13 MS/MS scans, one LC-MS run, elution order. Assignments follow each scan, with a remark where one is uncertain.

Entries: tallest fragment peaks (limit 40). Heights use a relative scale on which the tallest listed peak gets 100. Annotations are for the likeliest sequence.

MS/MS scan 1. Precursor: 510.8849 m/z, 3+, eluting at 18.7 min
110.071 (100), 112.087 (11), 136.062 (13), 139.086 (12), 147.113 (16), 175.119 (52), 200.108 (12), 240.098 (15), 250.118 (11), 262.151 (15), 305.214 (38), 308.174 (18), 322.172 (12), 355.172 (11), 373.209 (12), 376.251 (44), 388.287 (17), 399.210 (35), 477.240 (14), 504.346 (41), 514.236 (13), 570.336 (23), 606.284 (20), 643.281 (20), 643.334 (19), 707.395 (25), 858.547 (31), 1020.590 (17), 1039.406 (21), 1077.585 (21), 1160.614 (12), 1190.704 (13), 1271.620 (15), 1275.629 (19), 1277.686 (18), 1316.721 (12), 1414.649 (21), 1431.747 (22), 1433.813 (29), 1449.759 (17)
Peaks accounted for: 175.119: y1+ +R; 262.151: y2+ +S; 399.210: y3+ +H; 200.108: y3++; 514.236: y4+ +D; 643.281: y5+ +E; 376.251: b1+ +[TMTpro]-A; 110.071: H immonium; 112.087: R-NH3 immonium; 305.214: tag ion
Match: [TMTpro]-ASS[Phospho]EEEDHSR
Confidence: leaning, 65%
Could also be: [TMTpro]-AS[Phospho]SEEEDHSR (doubtful, 30%)
Measured neutral mass: 1529.633 Da

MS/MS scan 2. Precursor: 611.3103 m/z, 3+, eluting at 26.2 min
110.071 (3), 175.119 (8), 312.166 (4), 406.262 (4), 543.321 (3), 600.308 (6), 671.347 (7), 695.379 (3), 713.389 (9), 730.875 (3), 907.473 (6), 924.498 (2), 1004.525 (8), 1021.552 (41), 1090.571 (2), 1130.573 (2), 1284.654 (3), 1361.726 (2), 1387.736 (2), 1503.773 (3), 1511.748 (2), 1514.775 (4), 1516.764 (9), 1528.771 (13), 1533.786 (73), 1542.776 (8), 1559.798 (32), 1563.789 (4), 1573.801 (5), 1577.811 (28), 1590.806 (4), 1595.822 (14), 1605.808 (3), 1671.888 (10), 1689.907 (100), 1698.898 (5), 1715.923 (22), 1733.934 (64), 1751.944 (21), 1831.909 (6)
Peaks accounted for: 175.119: y1+ +R; 600.308: y6+; 671.347: y7+ +A; 924.498: y9+ +PR; 1021.552: y10+ +P; 406.262: b1+ +[TMTpro]-T; 543.321: b2+ +H; 312.166: y3-NH3+; 907.473: y9-NH3+; 1004.525: y10-NH3+; 1090.571: y11-H3PO4+; 713.389: b4-H3PO4+; 1831.909: parent+; 110.071: H immonium
Match: [TMTpro]-THTS[Phospho]PPRAPSSPGR
Confidence: fairly confident, 95%
Could also be: [TMTpro]-THT[Phospho]SPPRAPSSPGR (doubtful, 5%)
Share of listed intensity explained: 20% | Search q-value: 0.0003 | Measured neutral mass: 1830.909 Da | Order not shown by the fragments: T3-S4, P6-R7, P9-G13

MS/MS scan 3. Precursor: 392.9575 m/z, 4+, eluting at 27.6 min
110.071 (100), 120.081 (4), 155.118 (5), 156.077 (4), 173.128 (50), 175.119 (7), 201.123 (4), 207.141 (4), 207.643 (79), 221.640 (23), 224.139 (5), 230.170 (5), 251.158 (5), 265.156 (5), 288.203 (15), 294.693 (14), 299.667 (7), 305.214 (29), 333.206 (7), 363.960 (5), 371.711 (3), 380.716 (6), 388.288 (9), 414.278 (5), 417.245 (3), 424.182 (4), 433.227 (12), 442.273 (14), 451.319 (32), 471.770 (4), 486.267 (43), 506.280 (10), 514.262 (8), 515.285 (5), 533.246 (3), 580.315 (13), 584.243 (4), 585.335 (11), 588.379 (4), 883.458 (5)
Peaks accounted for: 451.319: y1+ +K[TMTpro]; 588.379: y2+ +H; 294.693: y2++; 380.716: y4++ +GD; 442.273: b1+ +[TMTpro]-H; 221.640: b1++; 265.156: b2++ +S; 371.711: y4-H2O++; 471.770: y6-H3PO4++; 515.285: y7-H3PO4++; 299.667: b3-H3PO4++; 883.458: b6-H3PO4+; 414.278: a1+; 110.071: H immonium; 305.214: tag ion
Match: [TMTpro]-HSS[Phospho]LGDHK[TMTpro]
Confidence: fairly confident, 95%
Share of listed intensity explained: 45% | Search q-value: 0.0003 | Measured neutral mass: 1567.801 Da | Order not shown by the fragments: S3-L4, G5-D6

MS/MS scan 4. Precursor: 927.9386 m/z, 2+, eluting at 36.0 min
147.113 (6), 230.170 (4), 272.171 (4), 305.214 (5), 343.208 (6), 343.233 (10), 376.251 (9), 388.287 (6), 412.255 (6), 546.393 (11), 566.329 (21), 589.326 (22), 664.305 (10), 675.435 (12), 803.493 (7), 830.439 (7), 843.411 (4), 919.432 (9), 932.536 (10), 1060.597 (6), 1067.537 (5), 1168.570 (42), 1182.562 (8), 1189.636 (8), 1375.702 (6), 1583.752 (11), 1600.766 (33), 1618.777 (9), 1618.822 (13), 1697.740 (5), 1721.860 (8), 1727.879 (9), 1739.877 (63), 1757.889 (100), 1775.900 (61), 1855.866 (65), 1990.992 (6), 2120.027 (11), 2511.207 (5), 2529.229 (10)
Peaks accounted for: 272.171: y2+ +PR; 343.208: y3+ +A; 1168.570: y11+; 376.251: b1+ +[TMTpro]-A; 589.326: b4-H3PO4+; 919.432: parent-NH3++; 305.214: tag ion
Match: [TMTpro]-AGSS[Phospho]PTQGAQNEAPR
Confidence: leaning, 80%
Could also be: [TMTpro]-AGS[Phospho]SPTQGAQNEAPR (doubtful, 10%)
Measured neutral mass: 1853.863 Da

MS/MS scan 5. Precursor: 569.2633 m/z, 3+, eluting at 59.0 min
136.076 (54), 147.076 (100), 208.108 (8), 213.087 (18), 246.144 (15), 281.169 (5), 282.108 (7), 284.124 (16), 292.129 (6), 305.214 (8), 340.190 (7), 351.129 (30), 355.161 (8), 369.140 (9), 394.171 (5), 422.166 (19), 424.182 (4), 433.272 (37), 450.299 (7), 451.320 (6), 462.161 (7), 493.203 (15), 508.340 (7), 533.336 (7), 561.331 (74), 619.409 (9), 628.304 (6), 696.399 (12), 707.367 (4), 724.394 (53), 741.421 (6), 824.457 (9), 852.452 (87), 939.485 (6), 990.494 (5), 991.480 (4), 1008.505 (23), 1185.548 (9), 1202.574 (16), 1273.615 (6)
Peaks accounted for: 147.076: y1+ +Q; 246.144: y2+ +V; 433.272: b1+ +[TMTpro]-Q; 561.331: b2+ +Q; 724.394: b3+ +Y; 852.452: b4+ +Q; 939.485: b5+ +S; 707.367: b3-NH3+; 1008.505: b6-H3PO4+; 533.336: a2+; 696.399: a3+; 824.457: a4+; 213.087: internal PD; 284.124: internal PDA; 292.129: internal QY; 355.161: internal PDAA; 136.076: Y immonium; 305.214: tag ion
Match: [TMTpro]-QQYQSS[Phospho]PDAAVQ
Confidence: confident, 98%
Share of listed intensity explained: 73% | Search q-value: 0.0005 | Measured neutral mass: 1704.768 Da | Order not shown by the fragments: S6-A10

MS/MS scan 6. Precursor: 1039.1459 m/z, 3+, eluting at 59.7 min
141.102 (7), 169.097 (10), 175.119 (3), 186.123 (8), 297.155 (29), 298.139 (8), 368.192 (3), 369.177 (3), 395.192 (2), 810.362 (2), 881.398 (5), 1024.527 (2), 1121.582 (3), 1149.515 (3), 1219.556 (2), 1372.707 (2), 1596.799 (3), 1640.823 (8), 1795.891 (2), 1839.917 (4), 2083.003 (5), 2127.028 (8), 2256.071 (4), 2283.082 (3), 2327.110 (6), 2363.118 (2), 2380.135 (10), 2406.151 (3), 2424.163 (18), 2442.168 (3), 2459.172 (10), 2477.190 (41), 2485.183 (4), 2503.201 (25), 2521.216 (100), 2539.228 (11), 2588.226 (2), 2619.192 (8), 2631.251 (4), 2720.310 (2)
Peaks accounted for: 175.119: y1+ +R; 1219.556: y10+; 2619.192: y27+; 298.139: b3+ +[Acetyl]-SAP; 369.177: b4+ +A; 1024.527: y9-H3PO4+; 1121.582: y10-H3PO4+; 1372.707: y13-H3PO4+; 1640.823: y17-H3PO4+; 1839.917: y20-H3PO4+; 2127.028: y23-H3PO4+; 2256.071: y24-H3PO4+; 2327.110: y25-H3PO4+; 2424.163: y26-H3PO4+; 2521.216: y27-H3PO4+; 2720.310: y29-H3PO4+; 141.102: internal AP-CO; 169.097: internal AP; 297.155: internal PAQ; 368.192: internal APAQ; 395.192: internal PPAE
Match: [Acetyl]-SAPAQPPAEGTEGAAPGGGPPGPPPNTTS[Phospho]NRR
Confidence: tentative, 50%
Could also be: [Acetyl]-SAPAQPPAEGTEGAAPGGGPPGPPPNTT[Phospho]SNRR (doubtful, 20%); [Acetyl]-SAPAQPPAEGTEGAAPGGGPPGPPPNT[Phospho]TSNRR (doubtful, 20%)
Measured neutral mass: 3114.416 Da

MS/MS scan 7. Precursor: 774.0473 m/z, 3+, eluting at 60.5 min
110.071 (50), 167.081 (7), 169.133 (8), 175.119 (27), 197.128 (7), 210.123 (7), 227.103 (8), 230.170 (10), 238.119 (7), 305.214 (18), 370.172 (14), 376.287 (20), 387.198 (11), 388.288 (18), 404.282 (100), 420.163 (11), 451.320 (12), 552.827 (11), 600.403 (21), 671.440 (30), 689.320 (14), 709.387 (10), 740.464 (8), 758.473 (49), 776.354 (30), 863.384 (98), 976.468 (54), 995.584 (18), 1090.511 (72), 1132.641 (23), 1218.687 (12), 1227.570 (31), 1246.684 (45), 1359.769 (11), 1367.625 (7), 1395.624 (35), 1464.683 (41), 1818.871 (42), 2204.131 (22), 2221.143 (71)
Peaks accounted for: 175.119: y1+ +R; 387.198: y3+ +PD; 689.320: y7+; 776.354: y8+ +S; 863.384: y9+ +S; 976.468: y10+ +I; 1090.511: y11+ +N; 1227.570: y12+ +H; 404.282: b1+ +[TMTpro]-V; 600.403: b3+ +PV; 671.440: b4+ +A; 758.473: b5+ +S; 370.172: y3-NH3+; 1367.625: y14-H3PO4+; 1464.683: y15-H3PO4+; 1818.871: y19-H3PO4+; 740.464: b5-H2O+; 995.584: b8-H3PO4+; 1132.641: b9-H3PO4+; 1246.684: b10-H3PO4+; 1359.769: b11-H3PO4+; 376.287: a1+; 169.133: internal PV-CO; 197.128: internal PV; 110.071: H immonium; 305.214: tag ion
Match: [TMTpro]-VPVASPS[Phospho]AHNISSSSGAPDR
Confidence: confident, 98%
Share of listed intensity explained: 78% | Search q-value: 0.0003 | Measured neutral mass: 2319.120 Da | Order not shown by the fragments: P2-V3, P6-A8, S14-A17, P18-D19

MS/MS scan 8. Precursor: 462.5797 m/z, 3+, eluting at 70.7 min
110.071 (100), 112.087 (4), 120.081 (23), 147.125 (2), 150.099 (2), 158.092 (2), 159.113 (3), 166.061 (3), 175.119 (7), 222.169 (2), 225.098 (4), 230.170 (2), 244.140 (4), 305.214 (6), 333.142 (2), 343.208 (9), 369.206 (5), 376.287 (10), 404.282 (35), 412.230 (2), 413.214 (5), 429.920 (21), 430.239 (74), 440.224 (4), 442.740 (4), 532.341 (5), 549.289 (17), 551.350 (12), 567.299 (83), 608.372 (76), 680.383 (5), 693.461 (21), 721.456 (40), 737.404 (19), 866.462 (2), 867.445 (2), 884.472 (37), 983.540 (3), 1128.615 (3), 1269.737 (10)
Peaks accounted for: 175.119: y1+ +R; 333.142: y5++; 404.282: b1+ +[TMTpro]-V; 551.350: b2+ +F; 608.372: b3+ +G; 721.456: b4+ +L; 158.092: y1-NH3+; 244.140: y2-H3PO4+; 343.208: y3-H3PO4+; 430.239: y4-H3PO4+; 567.299: y5-H3PO4+; 680.383: y6-H3PO4+; 737.404: y7-H3PO4+; 369.206: y7-H3PO4++; 884.472: y8-H3PO4+; 442.740: y8-H3PO4++; 376.287: a1+; 693.461: a4+; 429.920: parent-H3PO4+++; 225.098: internal HS; 110.071: H immonium; 112.087: R-NH3 immonium; 120.081: F immonium; 305.214: tag ion
Match: [TMTpro]-VFGLHSVS[Phospho]R
Confidence: confident, 98%
Share of listed intensity explained: 90% | Measured neutral mass: 1384.717 Da | Order not shown by the fragments: H5-S8

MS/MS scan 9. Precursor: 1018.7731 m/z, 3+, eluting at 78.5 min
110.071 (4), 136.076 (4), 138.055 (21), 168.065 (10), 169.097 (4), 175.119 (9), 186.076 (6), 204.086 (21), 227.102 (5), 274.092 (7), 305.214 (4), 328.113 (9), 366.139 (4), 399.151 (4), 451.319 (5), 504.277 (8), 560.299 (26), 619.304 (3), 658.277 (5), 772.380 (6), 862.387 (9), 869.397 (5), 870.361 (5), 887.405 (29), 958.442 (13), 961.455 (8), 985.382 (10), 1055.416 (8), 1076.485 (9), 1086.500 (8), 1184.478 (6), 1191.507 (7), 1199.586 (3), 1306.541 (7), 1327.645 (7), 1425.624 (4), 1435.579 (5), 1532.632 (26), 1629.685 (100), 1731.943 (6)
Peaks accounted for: 175.119: y1+ +R; 504.277: y4+ +TVE; 619.304: y5+ +D; 862.387: y7+ +NE; 961.455: y8+ +V; 1076.485: y9+ +D; 1191.507: y10+ +D; 1306.541: y11+ +D; 1435.579: y12+ +E; 1532.632: y13+ +P; 1629.685: y14+ +P; 658.277: b3+ +[TMTpro]-GS[Phospho]E; 870.361: b5+ +PD; 985.382: b6+ +D; 1184.478: b8+ +AQ; 1425.624: b10+ +LQ; 560.299: b3-H3PO4+; 772.380: b5-H3PO4+; 887.405: b6-H3PO4+; 958.442: b7-H3PO4+; 1086.500: b8-H3PO4+; 1199.586: b9-H3PO4+; 1327.645: b10-H3PO4+; 227.102: internal EP; 328.113: internal PDD; 399.151: internal PDDA; 305.214: tag ion
Match: [TMTpro]-GS[Phospho]EPDDAQLQPPEDDDVNEDTVER
Confidence: confident, 99%
Share of listed intensity explained: 77% | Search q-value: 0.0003 | Measured neutral mass: 3053.297 Da | Order not shown by the fragments: G1-E3, P4-D5, A7-Q8, L9-Q10, N18-E19, T21-E23

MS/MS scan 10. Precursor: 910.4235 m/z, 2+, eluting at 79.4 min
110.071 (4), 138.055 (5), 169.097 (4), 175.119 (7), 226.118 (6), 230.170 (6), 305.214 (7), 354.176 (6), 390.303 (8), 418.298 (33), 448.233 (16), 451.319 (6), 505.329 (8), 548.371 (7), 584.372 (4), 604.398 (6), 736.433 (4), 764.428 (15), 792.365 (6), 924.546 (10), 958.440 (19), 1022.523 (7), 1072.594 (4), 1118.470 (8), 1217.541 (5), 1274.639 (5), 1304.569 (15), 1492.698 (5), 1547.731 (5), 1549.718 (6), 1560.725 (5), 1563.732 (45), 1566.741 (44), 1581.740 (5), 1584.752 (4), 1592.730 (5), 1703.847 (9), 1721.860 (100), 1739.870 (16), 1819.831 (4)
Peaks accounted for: 175.119: y1+ +R; 448.233: y3+ +IC[Carbamidomethyl]; 792.365: y6+ +TQD; 418.298: b1+ +[TMTpro]-L; 505.329: b2+ +S; 604.398: b3+ +V; 764.428: b4+ +C[Carbamidomethyl]; 958.440: y8-H3PO4+; 1118.470: y9-H3PO4+; 1217.541: y10-H3PO4+; 1304.569: y11-H3PO4+; 1274.639: b9-H3PO4+; 390.303: a1+; 736.433: a4+; 1819.831: parent+; 305.214: tag ion
Match: [TMTpro]-LSVC[Carbamidomethyl]PS[Phospho]TQDIC[Carbamidomethyl]R
Confidence: fairly confident, 95%
Share of listed intensity explained: 34% | Measured neutral mass: 1818.832 Da | Order not shown by the fragments: P5-S6, T7-D9, I10-C11

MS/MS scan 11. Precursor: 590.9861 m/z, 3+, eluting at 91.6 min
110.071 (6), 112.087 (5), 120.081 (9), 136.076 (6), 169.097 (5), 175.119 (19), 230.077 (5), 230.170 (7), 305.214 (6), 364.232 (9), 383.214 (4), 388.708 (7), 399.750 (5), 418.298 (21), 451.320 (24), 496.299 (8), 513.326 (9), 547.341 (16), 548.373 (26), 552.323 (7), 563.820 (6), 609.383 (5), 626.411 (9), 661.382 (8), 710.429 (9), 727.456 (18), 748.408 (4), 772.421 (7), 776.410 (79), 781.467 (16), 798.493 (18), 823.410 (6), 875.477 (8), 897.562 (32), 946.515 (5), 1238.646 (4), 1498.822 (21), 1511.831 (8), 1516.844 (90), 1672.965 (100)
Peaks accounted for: 175.119: y1+ +R; 418.298: b1+ +[TMTpro]-I; 547.341: b2+ +E; 661.382: b3+ +N; 776.410: b4+ +D; 875.477: b5+ +V; 946.515: b6+ +A; 513.326: y4-H3PO4+; 626.411: y5-H3PO4+; 727.456: y6-H3PO4+; 364.232: y6-H3PO4++; 798.493: y7-H3PO4+; 399.750: y7-H3PO4++; 897.562: y8-H3PO4+; 563.820: y10-H3PO4++; 112.087: R-NH3 immonium; 305.214: tag ion
Match: [TMTpro]-IENDVATILS[Phospho]RR
Confidence: confident, 98%
Share of listed intensity explained: 41% | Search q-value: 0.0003 | Measured neutral mass: 1769.936 Da | Order not shown by the fragments: T7-R11

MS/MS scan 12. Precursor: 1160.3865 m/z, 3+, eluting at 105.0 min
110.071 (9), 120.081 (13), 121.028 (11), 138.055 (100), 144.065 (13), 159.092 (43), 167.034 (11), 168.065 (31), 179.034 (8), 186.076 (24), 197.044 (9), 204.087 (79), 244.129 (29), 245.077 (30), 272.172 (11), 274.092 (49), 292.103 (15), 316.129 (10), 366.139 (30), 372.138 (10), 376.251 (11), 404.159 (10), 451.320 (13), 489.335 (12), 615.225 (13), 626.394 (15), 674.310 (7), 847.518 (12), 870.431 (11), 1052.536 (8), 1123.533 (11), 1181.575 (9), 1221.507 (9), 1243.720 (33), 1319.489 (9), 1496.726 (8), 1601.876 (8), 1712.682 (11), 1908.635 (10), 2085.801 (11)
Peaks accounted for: 376.251: b1+ +[TMTpro]-A; 489.335: b2+ +I; 626.394: b3+ +H; 1319.489: b8+; 1908.635: b13+; 245.077: y2-H2O+; 1221.507: b8-H3PO4+; 110.071: H immonium; 120.081: F immonium; 159.092: W immonium
Match: [TMTpro]-AIHS[Phospho]S[Phospho]DEDEDDDDEEDFQDDDEWED
Confidence: tentative, 60%
Measured neutral mass: 3478.138 Da

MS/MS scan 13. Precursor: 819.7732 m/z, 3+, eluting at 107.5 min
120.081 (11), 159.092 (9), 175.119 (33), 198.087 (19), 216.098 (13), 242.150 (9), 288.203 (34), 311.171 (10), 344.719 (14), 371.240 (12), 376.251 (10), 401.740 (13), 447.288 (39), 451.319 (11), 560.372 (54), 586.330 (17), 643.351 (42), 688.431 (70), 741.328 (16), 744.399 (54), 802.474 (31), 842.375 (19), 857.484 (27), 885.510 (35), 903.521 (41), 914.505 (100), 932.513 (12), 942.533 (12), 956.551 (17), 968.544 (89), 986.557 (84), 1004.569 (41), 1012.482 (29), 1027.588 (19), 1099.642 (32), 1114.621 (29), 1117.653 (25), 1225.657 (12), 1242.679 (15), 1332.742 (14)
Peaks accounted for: 175.119: y1+ +R; 288.203: y2+ +I; 741.328: y7+; 842.375: y8+ +T; 1012.482: y10+ +GL; 376.251: b1+ +[TMTpro]-A; 447.288: b2+ +A; 560.372: b3+ +L; 688.431: b4+ +Q; 802.474: b5+ +N; 903.521: b6+ +T; 1004.569: b7+ +T; 1117.653: b8+ +L; 1332.742: b10+ +QS; 371.240: y3-H3PO4+; 586.330: y6-H3PO4+; 643.351: y7-H3PO4+; 744.399: y8-H3PO4+; 857.484: y9-H3PO4+; 914.505: y10-H3PO4+; 1027.588: y11-H3PO4+; 1114.621: y12-H3PO4+; 1242.679: y13-H3PO4+; 885.510: b6-H2O+; 986.557: b7-H2O+; 1099.642: b8-H2O+; 198.087: internal NT-H2O; 216.098: internal NT; 242.150: internal LQ
Match: [TMTpro]-AALQNTTLQSLGLTGGSAT[Phospho]IR
Confidence: fairly confident, 90%
Could also be: [TMTpro]-AALQNTTLQSLGLTGGS[Phospho]ATIR (doubtful, 5%)
Share of listed intensity explained: 82% | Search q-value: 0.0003 | Measured neutral mass: 2456.298 Da | Order not shown by the fragments: Q9-S10, G12-L13, G15-T19

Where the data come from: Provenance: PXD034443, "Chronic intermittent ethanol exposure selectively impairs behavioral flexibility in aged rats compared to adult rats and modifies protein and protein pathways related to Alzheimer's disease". The sample under study is from Rattus norvegicus. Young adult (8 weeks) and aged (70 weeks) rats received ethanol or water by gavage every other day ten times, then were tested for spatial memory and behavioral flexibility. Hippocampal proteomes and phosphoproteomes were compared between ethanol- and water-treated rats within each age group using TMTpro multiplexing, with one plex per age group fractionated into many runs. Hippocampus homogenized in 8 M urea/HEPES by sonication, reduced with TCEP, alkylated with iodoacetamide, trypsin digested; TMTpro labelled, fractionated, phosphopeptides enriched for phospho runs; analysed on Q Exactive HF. Cleaved with trypsin. Mass spectrometer used: Q Exactive HF.